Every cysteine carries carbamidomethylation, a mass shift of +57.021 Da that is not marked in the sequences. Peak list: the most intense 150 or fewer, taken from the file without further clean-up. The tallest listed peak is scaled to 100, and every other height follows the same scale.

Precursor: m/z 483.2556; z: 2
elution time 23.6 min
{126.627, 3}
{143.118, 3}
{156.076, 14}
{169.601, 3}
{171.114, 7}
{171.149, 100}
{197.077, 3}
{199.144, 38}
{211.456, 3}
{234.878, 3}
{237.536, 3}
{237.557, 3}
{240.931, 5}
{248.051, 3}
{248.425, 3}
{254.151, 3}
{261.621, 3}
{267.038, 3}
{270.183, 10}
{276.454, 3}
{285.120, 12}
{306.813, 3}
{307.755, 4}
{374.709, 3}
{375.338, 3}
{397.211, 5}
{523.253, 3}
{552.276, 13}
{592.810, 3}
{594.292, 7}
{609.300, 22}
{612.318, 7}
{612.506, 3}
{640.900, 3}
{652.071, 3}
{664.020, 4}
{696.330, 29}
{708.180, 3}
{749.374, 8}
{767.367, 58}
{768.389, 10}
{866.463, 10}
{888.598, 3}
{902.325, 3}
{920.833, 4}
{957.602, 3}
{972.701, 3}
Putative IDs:
1) VVASGPGLEH, 99%
PTMs: none
Formula: C42H68N12O14
Theoretical neutral mass: 964.4978 Da
Precursor mass error: -1.2 ppm
From protein: Filamin-B (FLNB, O75369)
Location: 1136-1145
Neutral mass: 964.497 Da
Identified fragments: 143.118 is internal-VA-CO, 156.076 is y1, 171.114 is internal-VA, 171.149 is a2, 199.144 is b2, 270.183 is b3, 285.120 is y2, 552.276 is y5, 609.300 is y6, 696.330 is y7, 767.367 is y8

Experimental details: The sample comes from Homo sapiens. MS2 fragmentation method: HCD.